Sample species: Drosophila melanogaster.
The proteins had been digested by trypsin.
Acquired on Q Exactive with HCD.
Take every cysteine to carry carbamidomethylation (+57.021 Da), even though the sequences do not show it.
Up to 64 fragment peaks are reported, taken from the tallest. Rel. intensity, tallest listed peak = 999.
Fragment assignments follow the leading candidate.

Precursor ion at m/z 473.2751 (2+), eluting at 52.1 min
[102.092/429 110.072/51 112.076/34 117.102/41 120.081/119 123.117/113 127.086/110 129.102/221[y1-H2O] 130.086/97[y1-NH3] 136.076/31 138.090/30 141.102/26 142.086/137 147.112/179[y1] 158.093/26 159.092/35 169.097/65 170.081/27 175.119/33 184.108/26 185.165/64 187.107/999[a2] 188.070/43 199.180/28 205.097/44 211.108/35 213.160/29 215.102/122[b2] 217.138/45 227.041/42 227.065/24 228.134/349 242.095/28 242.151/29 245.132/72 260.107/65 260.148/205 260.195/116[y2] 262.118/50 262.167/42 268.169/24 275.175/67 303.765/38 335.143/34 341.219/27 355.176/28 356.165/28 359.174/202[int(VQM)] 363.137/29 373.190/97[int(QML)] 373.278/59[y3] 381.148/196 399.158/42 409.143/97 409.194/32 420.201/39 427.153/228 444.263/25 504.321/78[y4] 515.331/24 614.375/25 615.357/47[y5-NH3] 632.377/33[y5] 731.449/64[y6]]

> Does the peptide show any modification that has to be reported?
No, none.

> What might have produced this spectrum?
DVVQMLIK
Assignment confidence: high

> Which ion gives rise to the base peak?
Peak at m/z 187.107, assigned a2: the first 2 residues (DV), charge 1+, minus CO.